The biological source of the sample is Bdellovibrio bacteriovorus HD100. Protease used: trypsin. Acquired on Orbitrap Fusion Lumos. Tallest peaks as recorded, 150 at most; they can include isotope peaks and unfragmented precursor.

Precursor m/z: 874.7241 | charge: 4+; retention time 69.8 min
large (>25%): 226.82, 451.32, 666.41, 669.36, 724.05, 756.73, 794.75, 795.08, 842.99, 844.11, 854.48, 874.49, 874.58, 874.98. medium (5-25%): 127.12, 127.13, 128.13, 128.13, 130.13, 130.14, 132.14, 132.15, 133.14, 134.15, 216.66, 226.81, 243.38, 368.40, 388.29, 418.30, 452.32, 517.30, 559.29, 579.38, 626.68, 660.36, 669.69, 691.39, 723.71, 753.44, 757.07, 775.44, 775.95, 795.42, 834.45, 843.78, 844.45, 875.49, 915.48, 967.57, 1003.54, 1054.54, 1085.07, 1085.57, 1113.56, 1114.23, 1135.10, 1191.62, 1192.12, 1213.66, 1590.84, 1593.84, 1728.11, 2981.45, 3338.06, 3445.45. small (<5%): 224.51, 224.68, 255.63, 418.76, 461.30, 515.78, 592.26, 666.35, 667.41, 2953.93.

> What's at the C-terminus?
K = lysine.

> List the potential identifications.
[TMTpro]-TVADTTHSK[TMTpro]PTEEYVNFLTSSQK[TMTpro]
P(correct): 0.99

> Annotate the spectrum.
451.32 y1, 579.38 y2, 666.41 y3, 753.44 y4, 854.48 y5, 967.57 y6, 691.39 b4, 515.78 b7^2+, 559.29 b8^2+, 775.44 b9^2+, 517.30 b9^3+, 1003.54 b13^2+, 669.36 b13^3+, 1085.07 b14^2+, 723.71 b14^3+, 756.73 b15^3+, 1191.62 b16^2+, 794.75 b16^3+, 843.78 b17^3+, 127.12 reporter, 127.13 reporter, 128.13 reporter, 128.13 reporter, 130.13 reporter, 130.14 reporter, 132.14 reporter, 132.15 reporter, 133.14 reporter, 134.15 reporter, 452.32 y1 isotope, 667.41 y3 isotope, 669.69 b13^3+ isotope, 724.05 b14^3+ isotope, 757.07 b15^3+ isotope, 775.95 b9^2+ isotope, 795.08 b16^3+ isotope, 795.42 b16^3+ 2nd isotope, 844.11 b17^3+ isotope, 844.45 b17^3+ 2nd isotope, 1085.57 b14^2+ isotope, 1192.12 b16^2+ isotope

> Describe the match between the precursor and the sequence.
The theoretical m/z is 874.7251, which gives an error of -1.2 ppm.